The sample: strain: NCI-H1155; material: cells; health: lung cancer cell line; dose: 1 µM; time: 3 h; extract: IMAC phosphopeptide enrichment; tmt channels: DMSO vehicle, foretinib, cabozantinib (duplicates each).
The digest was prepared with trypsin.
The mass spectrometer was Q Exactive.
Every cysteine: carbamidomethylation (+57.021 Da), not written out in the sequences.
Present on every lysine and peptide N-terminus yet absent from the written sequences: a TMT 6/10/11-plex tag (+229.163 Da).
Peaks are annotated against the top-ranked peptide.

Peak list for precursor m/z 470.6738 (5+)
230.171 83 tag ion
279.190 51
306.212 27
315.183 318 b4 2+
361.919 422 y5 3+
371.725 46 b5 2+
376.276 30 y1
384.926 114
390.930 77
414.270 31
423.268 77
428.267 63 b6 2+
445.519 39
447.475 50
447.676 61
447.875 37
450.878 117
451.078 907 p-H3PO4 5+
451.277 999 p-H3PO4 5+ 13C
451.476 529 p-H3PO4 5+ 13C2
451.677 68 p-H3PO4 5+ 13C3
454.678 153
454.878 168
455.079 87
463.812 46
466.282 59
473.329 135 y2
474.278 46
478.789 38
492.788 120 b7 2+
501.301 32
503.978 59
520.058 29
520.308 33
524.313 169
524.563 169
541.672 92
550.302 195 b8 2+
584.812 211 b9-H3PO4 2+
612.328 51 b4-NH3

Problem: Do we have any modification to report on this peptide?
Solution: Yes, namely phosphorylation on S9.

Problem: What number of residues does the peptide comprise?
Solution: Length: 14 residues.

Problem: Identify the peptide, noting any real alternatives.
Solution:
* RAGDLLEDS[Phospho]PKRPK	0.99

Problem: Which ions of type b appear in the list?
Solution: b4, b5, b6, b7 and b8.

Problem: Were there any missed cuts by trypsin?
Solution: Cleavage was missed after R1 and K11, for a total of 2.

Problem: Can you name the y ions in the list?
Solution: y1, y2 and y5.

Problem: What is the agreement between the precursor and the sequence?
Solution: The calculated m/z comes out at 470.6710, for an error of +6.0 ppm.